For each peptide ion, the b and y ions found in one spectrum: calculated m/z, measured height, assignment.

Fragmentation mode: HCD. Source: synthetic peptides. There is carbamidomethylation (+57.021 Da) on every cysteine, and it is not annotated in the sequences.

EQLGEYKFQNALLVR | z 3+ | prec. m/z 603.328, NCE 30
175.119 11 y1
250.681 1 y4 2+
258.108 31 b2
274.187 8 y2
371.193 3 b3
387.271 20 y3
407.251 1 y7 2+
480.785 1 y8 2+
500.355 25 y4
544.832 25 y9 2+
557.257 1 b5
571.393 15 y5
626.364 42 y10 2+
685.436 28 y6
690.885 12 y11 2+
719.396 100 y12 2+
775.938 75 y13 2+
813.494 18 y7
839.967 1 y14 2+
960.562 36 y8
1088.657 4 y9
1251.721 1 y10

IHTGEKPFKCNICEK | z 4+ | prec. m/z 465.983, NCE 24
147.113 5 y1
251.150 32 b2
275.139 1 y4 2+
276.155 2 y2
333.682 3 b6 2+
352.198 4 b3
382.208 1 b7 2+
399.191 37 y9 3+
400.206 3 b10 3+
409.219 1 b4
412.175 3 y6 2+
436.186 17 y3
438.220 21 b11 3+
441.890 2 y10 3+
455.743 1 b8 2+
475.915 2 b12 3+
476.223 3 y7 2+
484.904 1 y11 3+
503.911 6 y12 3+
519.790 1 b9 2+
529.259 1 b13 3+
537.594 100 y13 3+
538.262 55 b5
549.270 5 y4
549.757 8 y8 2+
572.273 5 b14 3+
583.280 65 y14 3+
598.284 66 y9 2+
656.827 2 b11 2+
662.331 3 y10 2+
663.313 4 y5
666.357 6 b6
726.852 1 y11 2+
755.363 4 y12 2+
805.887 2 y13 2+
823.344 4 y6
951.439 1 y7

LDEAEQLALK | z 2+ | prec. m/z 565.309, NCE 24
147.113 21 y1
229.118 100 b2
260.197 19 y2
286.692 1 y5 2+
331.234 22 y3
351.213 1 y6 2+
358.161 33 b3
386.732 1 y7 2+
429.198 15 b4
444.318 14 y4
451.253 11 y8 2+
508.767 6 y9 2+
558.241 5 b5
572.377 21 y5
686.299 4 b6
701.419 40 y6
772.456 45 y7
799.383 4 b7
870.420 6 b8
901.499 60 y8
983.504 4 b9
1016.526 40 y9

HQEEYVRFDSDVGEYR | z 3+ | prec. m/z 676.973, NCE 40
175.119 100 y1
266.125 23 b2
338.182 75 y2
467.225 3 y3
471.725 3 b7 2+
524.246 11 y4
622.289 2 y10 2+
623.315 57 y5
671.823 3 y11 2+
687.273 6 b5
703.802 6 b11 2+
738.342 5 y6
753.355 8 y12 2+
817.876 7 y13 2+
825.374 26 y7
882.397 12 y14 2+
940.401 12 y8
946.427 13 y15 2+
1087.469 14 y9

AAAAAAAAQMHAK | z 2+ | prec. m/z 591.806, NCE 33
143.081 38 b2
147.113 6 y1
214.119 80 b3
218.150 7 y2
285.156 59 b4
343.176 1 y6 2+
355.209 19 y3
356.193 47 b5
378.695 3 y7 2+
414.213 19 y8 2+
427.230 22 b6
449.732 13 y9 2+
485.250 16 y10 2+
486.249 12 y4
498.267 15 b7
520.769 13 y11 2+
556.287 3 y12 2+
569.304 2 b8
614.308 13 y5
685.345 39 y6
697.363 1 b9
756.382 62 y7
827.419 100 y8
898.456 61 y9
965.462 2 b11
969.493 22 y10
1036.499 1 b12
1040.531 10 y11

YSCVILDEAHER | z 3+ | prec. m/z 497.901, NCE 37
175.119 33 y1
221.114 11 y3 2+
251.103 15 b2
256.632 8 y4 2+
304.162 18 y2
321.154 3 y5 2+
378.667 13 y6 2+
411.133 8 b3
435.209 21 y7 2+
441.220 29 y3
491.751 7 y8 2+
510.202 4 b4
512.258 49 y4
541.285 1 y9 2+
623.286 12 b5
641.300 73 y5
664.817 1 y11 2+
756.327 96 y6
851.397 3 b7
869.411 100 y7
982.495 62 y8
1081.564 16 y9

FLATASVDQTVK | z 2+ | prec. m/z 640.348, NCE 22
147.113 23 y1
261.160 97 b2
332.197 36 b3
433.245 16 b4
504.282 13 b5
510.272 16 y10 2+
590.314 26 y5
591.314 18 b6
689.383 28 y6
690.382 11 b7
776.415 75 y7
847.452 52 y8
948.500 50 y9
1019.537 100 y10

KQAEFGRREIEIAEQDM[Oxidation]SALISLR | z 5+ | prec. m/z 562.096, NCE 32
175.119 30 y1
288.203 11 y2
375.235 46 y3
488.319 74 y4
510.279 30 b13 3+
511.271 4 y9 2+
553.293 47 b14 3+
575.300 4 y10 2+
595.980 27 b15 3+
601.403 100 y5
608.333 6 b10 2+
634.322 96 b16 3+
672.440 22 y6
683.334 14 b17 3+
729.397 9 b12 2+
759.472 29 y7
764.915 8 b13 2+
829.436 26 b14 2+
893.457 7 y23 3+
893.466 7 b15 2+
950.979 16 b16 2+

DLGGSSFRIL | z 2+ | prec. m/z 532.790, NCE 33
132.102 3 y1
229.118 16 b2
245.186 1 y2
286.140 3 b3
318.197 1 y5 2+
343.161 2 b4
401.287 2 y3
430.193 1 b5
548.355 6 y4
635.388 12 y5
722.420 11 y6
779.441 16 y7
820.395 3 b8
836.462 100 y8
933.479 1 b9